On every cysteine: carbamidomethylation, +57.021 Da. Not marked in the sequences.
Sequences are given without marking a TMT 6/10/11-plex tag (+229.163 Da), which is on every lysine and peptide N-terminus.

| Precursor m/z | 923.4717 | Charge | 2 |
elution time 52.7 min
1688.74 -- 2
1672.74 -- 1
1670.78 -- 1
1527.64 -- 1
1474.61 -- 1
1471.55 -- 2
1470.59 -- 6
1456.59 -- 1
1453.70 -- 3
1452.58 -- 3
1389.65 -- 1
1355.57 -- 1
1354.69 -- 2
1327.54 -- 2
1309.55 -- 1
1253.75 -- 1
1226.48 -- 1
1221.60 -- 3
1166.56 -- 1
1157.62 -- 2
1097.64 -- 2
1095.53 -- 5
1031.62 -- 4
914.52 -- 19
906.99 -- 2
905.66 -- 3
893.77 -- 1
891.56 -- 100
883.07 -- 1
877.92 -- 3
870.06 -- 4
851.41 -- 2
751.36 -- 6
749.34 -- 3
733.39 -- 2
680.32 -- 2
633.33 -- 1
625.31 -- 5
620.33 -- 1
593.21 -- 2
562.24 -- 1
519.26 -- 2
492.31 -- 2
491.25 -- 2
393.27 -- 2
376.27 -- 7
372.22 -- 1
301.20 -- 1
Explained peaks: 625.31 is y6, 1095.53 is y10, 1453.70 is y14, 680.32 is b4, 751.36 is b5 +A, 1221.60 is b9, 733.39 is b5-H2O, 914.52 is parent-H2O 2+
Rank 1: YVTSAPM(ox)PEPQAPGR (0.99)
PTMs: oxidation on M7; Error: -0.3 ppm; Bond coverage: 4 of 14; Stretches of unproven order: V2-S4, P6-E9, P10-R15

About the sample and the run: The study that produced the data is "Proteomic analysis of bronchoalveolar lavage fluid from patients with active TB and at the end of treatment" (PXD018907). Source organism: Homo sapiens. Exploratory study of the host proteome in bronchoalveolar lavage fluid supernatant from tuberculosis patients, comparing active pretreatment TB cases with clinically cured patients at the end of standard 6-month therapy (one of whom later relapsed). All ten patient samples were multiplexed in a single TMT 10-plex set and fractionated into 10 fractions before LC-MS. Experimental condition: material: bronchoalveolar lavage fluid supernatant; mixed groups: active TB pretreatment and end of treatment in one TMT set; extract: albumin and IgG depleted, C18 StageTip fractionated peptides; fraction: fraction 2. Cleaved with trypsin. Mass spectrometer Orbitrap Fusion Lumos, fragmentation CID. Fragment m/z values are accurate only to about 0.5.